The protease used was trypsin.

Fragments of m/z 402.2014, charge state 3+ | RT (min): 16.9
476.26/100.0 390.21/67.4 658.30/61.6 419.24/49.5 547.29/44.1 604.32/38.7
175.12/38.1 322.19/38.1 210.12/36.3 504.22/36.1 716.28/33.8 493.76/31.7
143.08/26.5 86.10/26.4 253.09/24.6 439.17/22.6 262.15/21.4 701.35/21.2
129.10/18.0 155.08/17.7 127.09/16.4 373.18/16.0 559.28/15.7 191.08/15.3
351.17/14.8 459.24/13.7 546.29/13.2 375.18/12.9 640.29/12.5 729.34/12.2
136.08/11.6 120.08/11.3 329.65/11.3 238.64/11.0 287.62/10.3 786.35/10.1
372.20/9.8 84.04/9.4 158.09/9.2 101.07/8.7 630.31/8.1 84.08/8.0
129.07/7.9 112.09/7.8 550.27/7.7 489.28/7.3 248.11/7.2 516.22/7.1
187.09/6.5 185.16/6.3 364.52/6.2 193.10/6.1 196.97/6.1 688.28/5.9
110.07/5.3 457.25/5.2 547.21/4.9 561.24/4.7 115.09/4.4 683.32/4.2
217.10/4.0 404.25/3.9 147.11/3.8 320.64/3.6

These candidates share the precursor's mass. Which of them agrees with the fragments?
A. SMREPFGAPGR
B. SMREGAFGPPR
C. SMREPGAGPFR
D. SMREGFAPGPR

C fits best. A count of matched b and y ions gives 7 for A, 6 for B, 15 for C and 6 for D.

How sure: 99%
Marked peaks:
476.26: y4
658.30: b6
419.24: y3
547.29: y5
604.32: y6
175.12: y1
322.19: y2
210.12: y3^2
504.22: b4
493.76: y9^2
155.08: int. PG
127.09: int. PG-CO
559.28: y10^2
191.08: a2
459.24: y4-NH3
375.18: b3
640.29: b6-H2O
729.34: b7
120.08: immonium F
329.65: b6^2
238.64: y4^2
84.04: immonium E-H2O
158.09: y1-NH3
101.07: int. GA-CO
630.31: a6
129.07: int. GA
112.09: immonium R-NH3
550.27: y10-H2O^2
320.64: b6-H2O^2
Probably mixed in: DHWYGGVQSR (3+), giving b2 253.09, y2 262.15, y3 390.21, b3 439.17, y4 489.28, b6 716.28